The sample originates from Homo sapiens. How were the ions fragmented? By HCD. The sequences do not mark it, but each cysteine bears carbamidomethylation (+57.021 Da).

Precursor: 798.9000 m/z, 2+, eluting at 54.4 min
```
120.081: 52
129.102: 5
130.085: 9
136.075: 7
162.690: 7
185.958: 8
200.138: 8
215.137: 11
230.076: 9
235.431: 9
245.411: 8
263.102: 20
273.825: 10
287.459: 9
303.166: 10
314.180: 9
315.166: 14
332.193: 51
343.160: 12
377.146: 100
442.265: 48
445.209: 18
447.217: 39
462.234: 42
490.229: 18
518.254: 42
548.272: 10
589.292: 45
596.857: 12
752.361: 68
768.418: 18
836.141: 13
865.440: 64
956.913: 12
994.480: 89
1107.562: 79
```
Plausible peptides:
1. FDNLLELYAADQGK - 99%
PTMs: none
Formula: C72H109N17O24
Monoisotopic mass: 1595.7831 Da
Precursor mass error: +1.4 ppm
Residues whose order the peaks leave open: F1-D2, Q12-K14
Annotated peaks: y3+ = 332.193; y4+ = 447.217; y5+ = 518.254; y6+ = 589.292; y7+ = 752.361; y8+ = 865.440; y9+ = 994.480; y10+ = 1107.562; b2+ = 263.102; b3+ = 377.146; b4+ = 490.229; y1-H2O+ = 129.102; y1-NH3+ = 130.085; y3-H2O+ = 314.180; y3-NH3+ = 315.166; a4+ = 462.234; int(DN) = 230.076; int(DNL) = 343.160; imm(F) = 120.081; imm(Y) = 136.075